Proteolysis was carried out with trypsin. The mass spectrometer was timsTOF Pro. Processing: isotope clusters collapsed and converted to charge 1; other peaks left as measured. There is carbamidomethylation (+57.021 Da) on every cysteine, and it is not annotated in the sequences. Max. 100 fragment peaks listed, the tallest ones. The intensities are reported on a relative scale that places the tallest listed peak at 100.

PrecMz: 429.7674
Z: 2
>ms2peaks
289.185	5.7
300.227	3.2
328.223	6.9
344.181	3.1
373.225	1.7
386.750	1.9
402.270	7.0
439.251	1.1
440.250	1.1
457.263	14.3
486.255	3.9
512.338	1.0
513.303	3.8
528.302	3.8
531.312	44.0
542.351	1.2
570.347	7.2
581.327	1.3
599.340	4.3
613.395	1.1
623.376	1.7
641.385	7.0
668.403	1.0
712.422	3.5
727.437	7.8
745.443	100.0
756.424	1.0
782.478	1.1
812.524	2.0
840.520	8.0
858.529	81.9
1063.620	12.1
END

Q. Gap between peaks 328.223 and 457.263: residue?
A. The gap equals 129.040 and corresponds to glutamate (E), which has a residue mass of 129.043.

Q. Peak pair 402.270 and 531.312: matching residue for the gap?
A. The gap comes to 129.042. The residue that fits is glutamate (E), residue mass 129.043.

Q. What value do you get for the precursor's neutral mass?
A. Neutral mass: 857.520 Da; formula: (m/z − 1.00728) × 2.

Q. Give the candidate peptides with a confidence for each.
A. IK[+86.0368]EIAAK
Probability correct: 0.85
Not ruled out: nothing close

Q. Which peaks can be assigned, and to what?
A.
745.44	y6
858.53	precursor
531.31	y5
457.26	b3
727.44	y6-H2O
570.35	b4
402.27	y4
641.39	b5
328.22	b2
289.19	y3
528.30	internal K[+86.0368]EIA
513.30	y5-H2O
712.42	b6
300.23	a2
344.18	internal K[+86.0368]E
623.38	b5-H2O
373.23	y6^2+
542.35	a4
613.40	a5
439.25	b3-H2O

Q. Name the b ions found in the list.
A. b2, b3, b4, b5 and b6.

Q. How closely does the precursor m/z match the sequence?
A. The calculated m/z is 429.7684, so the error is -2.3 ppm.

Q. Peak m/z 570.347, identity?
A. The identity of the m/z 570.347 peak is b4: the first 4 residues (IKEI), charge 1+.

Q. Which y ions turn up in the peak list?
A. y3, y4, y5 and y6.